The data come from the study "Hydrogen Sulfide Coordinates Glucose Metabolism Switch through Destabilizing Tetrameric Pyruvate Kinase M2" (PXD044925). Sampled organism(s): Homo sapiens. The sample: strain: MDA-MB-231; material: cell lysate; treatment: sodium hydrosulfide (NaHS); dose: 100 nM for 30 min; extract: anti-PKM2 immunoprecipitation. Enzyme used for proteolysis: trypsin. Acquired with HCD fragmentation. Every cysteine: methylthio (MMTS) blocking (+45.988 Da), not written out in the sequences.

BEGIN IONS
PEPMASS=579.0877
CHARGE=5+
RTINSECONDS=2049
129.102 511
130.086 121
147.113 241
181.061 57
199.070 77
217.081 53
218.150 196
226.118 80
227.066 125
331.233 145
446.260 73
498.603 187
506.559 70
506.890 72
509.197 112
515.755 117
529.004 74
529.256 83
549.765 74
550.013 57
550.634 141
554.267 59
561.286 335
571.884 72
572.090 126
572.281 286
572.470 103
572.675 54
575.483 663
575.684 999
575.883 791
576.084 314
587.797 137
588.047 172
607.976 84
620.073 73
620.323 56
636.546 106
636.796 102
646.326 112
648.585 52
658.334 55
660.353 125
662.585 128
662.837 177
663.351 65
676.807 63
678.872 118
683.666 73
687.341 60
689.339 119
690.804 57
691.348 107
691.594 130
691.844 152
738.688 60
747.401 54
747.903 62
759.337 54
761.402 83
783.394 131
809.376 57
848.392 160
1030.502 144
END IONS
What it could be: {"EDGNKPGKEDGN[Deamidated]GVHVVKPGDTVN[Deamidated]DIAK": "50%", "EDGN[Deamidated]KPGKEDGNGVHVVKPGDTVN[Deamidated]DIAK": "35%", "EDGNKPGKEDGNGVHVVKPGDTVN[Deamidated]DIAK picked at isotope +1": "10%"}
From protein: Immunoglobulin G-binding protein A (spa, P38507) | Protein's organism: Staphylococcus aureus | Observed mass: 2890.402 Da
Annotated peaks, assuming the first: 575.68: prec-17^5 | 575.88: prec-17^5 isotope | 575.48: prec-18^5 | 129.10: y1-18 | 561.29: y5 | 576.08: prec-17^5 2nd isotope | 147.11: y1 | 218.15: y2 | 498.60: y14^3 | 331.23: y3 | 1030.50: y10 | 550.63: y16^3 | 783.39: y23^3 | 660.35: y6 | 227.07: b2-18 | 130.09: y1-17 | 689.34: y20^3 | 678.87: y13^2 | 515.76: y10^2 | 646.33: y19^3 | 607.98: y18^3 | 761.40: y7 | 446.26: y4 | 747.90: y14^2 isotope | 809.38: b8-17 | 690.80: b14-18^2 | 747.40: y14^2 | 759.34: b15-18^2 | 217.08: a2